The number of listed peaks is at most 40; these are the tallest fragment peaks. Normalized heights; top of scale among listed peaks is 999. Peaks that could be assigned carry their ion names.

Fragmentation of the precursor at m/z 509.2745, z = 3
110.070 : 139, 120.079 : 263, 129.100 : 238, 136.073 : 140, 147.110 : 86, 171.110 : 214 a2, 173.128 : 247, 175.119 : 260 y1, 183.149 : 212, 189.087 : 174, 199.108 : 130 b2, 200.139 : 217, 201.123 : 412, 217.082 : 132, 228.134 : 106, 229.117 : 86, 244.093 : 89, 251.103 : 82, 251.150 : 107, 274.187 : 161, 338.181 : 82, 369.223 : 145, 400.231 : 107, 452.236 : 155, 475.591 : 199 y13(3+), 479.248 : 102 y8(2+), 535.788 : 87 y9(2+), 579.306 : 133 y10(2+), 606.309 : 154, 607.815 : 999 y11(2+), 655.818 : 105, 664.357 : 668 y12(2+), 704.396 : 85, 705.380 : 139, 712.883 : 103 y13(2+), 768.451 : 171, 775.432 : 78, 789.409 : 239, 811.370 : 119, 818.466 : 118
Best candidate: TPLGSISAENQRPR (0.98)
Theoretical neutral mass: 1524.8009 Da; Matched intensity: 39%; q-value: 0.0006; Precursor neutral mass: 1524.802 Da; Residues the ladder does not order: S7-P13

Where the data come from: Organisms in this study: Homo sapiens and Mus musculus. Enzyme used for proteolysis: trypsin. Spectrometer: Q Exactive.